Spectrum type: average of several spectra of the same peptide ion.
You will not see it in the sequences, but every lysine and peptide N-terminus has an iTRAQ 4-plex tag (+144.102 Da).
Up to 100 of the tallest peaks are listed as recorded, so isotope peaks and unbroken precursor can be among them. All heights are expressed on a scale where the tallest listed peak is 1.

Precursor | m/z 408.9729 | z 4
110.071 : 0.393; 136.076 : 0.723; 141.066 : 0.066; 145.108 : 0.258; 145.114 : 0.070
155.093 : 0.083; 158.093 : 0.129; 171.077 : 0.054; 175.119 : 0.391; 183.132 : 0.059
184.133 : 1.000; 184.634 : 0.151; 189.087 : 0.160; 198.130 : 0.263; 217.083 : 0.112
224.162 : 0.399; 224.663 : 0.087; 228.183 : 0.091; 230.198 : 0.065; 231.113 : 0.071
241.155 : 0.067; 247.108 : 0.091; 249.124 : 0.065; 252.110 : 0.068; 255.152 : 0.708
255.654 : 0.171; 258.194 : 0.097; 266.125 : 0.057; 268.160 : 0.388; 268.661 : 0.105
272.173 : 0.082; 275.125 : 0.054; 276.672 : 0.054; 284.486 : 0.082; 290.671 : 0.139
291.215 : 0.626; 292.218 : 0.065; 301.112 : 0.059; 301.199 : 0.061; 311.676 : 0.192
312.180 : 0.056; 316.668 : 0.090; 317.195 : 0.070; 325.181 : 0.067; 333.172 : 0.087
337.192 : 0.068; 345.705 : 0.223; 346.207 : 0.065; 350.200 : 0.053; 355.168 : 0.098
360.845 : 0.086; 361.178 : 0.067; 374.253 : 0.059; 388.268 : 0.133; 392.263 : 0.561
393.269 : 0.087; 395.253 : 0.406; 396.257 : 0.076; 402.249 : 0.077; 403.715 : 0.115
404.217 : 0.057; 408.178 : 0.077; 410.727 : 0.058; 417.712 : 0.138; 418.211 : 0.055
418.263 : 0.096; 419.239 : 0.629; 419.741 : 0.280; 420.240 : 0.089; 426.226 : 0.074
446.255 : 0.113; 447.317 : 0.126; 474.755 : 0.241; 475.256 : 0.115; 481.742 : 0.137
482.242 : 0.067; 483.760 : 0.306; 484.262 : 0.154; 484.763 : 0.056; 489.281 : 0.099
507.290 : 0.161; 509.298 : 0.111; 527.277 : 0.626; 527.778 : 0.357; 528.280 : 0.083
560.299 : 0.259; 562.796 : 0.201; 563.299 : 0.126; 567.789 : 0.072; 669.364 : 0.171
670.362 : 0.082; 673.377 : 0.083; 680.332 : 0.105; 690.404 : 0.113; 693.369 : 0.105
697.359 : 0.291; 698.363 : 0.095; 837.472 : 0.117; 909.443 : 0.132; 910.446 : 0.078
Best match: IHNASEFNEKR (confident, 99%)
Elemental formula: C65[13C]6H113N21[15N]2O21
Calculated monoisotopic mass: 1631.8623 Da
Share of listed intensity explained: 50%
Annotated peaks:
175.119: y1
447.317: y2
224.162: y2^2+
690.404: y4
345.705: y4^2+
837.472: y5
419.239: y5^2+
483.760: y6^2+
527.277: y7^2+
562.796: y8^2+
258.194: b1
395.253: b2
198.130: b2^2+
509.298: b3
255.152: b3^2+
290.671: b4^2+
158.093: y1-NH3
673.377: y4-NH3
337.192: y4-NH3^2+
410.727: y5-NH3^2+
474.755: y6-H2O^2+
325.181: b5-H2O^2+
230.198: a1
189.087: int SE-CO
217.083: int SE
252.110: int HN
374.253: int EK-CO
402.249: int EK
110.071: imm H
145.108: intact tag
224.663: y2^2+ iso1
255.654: b3^2+ iso1
346.207: y4^2+ iso1
396.257: b2 iso1
419.741: y5^2+ iso1
420.240: y5^2+ iso2
475.256: y6-H2O^2+ iso1
484.262: y6^2+ iso1
484.763: y6^2+ iso2
527.778: y7^2+ iso1
528.280: y7^2+ iso2
563.299: y8^2+ iso1

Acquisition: Taxonomy: Plasmodium falciparum. The spectra were recorded with HCD fragmentation.